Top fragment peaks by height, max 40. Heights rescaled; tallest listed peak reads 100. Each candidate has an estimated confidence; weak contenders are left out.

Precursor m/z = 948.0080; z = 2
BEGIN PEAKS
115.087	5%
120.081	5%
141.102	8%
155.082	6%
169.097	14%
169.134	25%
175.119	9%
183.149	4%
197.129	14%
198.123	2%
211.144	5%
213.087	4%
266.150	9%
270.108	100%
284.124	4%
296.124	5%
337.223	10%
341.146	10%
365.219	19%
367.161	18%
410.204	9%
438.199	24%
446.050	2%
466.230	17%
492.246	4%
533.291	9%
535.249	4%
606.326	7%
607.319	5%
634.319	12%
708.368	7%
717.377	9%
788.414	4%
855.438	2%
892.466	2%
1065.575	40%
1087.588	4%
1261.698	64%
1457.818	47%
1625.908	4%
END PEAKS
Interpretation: PGDPAPVPVPLFTFGLDR
Posterior probability: 99%
Alternative assignments: none close
Mods: none | Calculated monoisotopic mass: 1893.9989 Da | Error: +1.4 ppm | Bond coverage: 11 of 17 | Species: Homo sapiens
Peak identities: {"120.081": "immonium F", "141.102": "PA-CO internal", "155.082": "b2", "169.097": "PA internal", "169.134": "PV-CO internal", "175.119": "y1", "183.149": "PL-CO internal", "197.129": "PV internal", "211.144": "PL internal", "213.087": "DP internal", "266.150": "PAP internal", "270.108": "b3", "284.124": "DPA internal", "341.146": "GDPA internal", "365.219": "PAPV internal", "367.161": "b4", "410.204": "a5", "438.199": "b5", "533.291": "y9 2+", "535.249": "b6", "606.326": "a7", "607.319": "y5", "634.319": "b7", "708.368": "y6", "855.438": "y7", "1065.575": "y9", "1261.698": "y11", "1457.818": "y13", "1625.908": "y15"}

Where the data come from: The sample originates from Homo sapiens. Note that fragmentation was by HCD.